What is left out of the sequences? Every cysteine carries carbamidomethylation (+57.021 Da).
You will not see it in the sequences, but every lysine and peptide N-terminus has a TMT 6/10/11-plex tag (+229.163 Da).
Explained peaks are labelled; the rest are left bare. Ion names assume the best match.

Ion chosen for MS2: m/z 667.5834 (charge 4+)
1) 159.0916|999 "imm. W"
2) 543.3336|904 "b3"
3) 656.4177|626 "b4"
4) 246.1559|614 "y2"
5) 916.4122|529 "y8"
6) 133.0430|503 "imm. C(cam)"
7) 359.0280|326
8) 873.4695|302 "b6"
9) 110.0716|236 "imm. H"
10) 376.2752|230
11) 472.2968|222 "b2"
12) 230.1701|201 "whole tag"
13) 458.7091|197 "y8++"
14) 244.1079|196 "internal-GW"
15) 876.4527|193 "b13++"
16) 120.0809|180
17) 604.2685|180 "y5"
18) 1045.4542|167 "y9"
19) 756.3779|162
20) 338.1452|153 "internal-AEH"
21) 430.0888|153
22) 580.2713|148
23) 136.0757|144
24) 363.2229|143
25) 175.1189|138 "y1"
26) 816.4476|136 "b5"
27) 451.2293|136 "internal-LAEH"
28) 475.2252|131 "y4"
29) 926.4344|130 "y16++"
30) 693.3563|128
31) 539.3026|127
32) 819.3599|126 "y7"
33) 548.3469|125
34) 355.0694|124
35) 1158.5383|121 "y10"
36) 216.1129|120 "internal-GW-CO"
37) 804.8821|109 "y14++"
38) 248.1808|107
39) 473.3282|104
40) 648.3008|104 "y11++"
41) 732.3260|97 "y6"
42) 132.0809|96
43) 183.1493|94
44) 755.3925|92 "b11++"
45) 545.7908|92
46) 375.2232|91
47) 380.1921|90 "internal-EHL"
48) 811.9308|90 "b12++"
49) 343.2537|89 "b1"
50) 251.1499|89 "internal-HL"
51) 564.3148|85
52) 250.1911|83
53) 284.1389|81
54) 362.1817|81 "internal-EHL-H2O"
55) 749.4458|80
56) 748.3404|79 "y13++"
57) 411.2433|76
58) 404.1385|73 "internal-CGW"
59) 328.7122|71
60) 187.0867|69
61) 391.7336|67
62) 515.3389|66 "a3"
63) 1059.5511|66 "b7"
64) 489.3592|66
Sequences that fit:
* IEALCGWLAEHLEPSQENDAR	high
PTMs: only the fixed ones
Elemental formula: C112[13C]4H180N31[15N]O38S
Monoisotopic mass: 2666.2962 Da
Error: +3.1 ppm
Backbone bonds with an ion: 18 of 20
Species: Oceanidesulfovibrio marinus

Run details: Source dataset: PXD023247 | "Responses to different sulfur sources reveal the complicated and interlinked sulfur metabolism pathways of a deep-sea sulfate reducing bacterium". Origin (species): Oceanidesulfovibrio marinus. Sample details: run type: fraction series; strain: CS1; material: cells. Protease for the digest: trypsin. Setup: Q Exactive Plus, HCD.